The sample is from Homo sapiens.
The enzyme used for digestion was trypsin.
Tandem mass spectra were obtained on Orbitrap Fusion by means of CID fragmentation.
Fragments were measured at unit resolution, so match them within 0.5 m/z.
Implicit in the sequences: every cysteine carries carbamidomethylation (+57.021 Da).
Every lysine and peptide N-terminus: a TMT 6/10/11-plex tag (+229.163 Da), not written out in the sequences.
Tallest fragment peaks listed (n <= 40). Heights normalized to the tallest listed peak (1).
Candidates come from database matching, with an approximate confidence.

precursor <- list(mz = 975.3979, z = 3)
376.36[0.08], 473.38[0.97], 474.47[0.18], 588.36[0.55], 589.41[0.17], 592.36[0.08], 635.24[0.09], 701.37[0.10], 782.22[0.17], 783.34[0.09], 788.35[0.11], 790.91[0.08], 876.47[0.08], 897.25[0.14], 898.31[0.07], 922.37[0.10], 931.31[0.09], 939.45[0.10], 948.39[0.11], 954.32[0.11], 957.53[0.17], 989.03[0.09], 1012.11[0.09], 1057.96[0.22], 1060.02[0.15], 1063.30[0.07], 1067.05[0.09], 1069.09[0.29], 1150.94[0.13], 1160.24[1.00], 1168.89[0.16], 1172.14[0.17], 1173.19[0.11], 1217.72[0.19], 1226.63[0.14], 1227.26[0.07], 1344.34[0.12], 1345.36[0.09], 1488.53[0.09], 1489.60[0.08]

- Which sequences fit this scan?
  CNMFDDCGDGSDEEDCSIDPK
Posterior probability: 99%
Other contenders: none found

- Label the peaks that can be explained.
  376.36 [y1]; 473.38 [y2]; 588.36 [y3]; 701.37 [y4]; 788.35 [y5]; 948.39 [y6]; 790.91 [y12²⁺]; 635.24 [b3]; 782.22 [b4]; 897.25 [b5]; 1344.34 [b9]; 1488.53 [b11]; 989.03 [b15²⁺]; 1069.09 [b16²⁺]; 1168.89 [b18²⁺]; 1226.63 [b19²⁺]; 922.37 [b14-H2O²⁺]; 1060.02 [b16-H2O²⁺]; 1160.24 [b18-H2O²⁺]; 931.31 [b14²⁺ or y6-NH3]; 474.47 [y2 iso1]; 589.41 [y3 iso1]; 783.34 [b4 iso1]; 898.31 [b5 iso1]; 1345.36 [b9 iso1]; 1489.60 [b11 iso1]

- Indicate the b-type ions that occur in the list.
  b3, b4, b5, b9, b11, b15, b16, b18 and b19.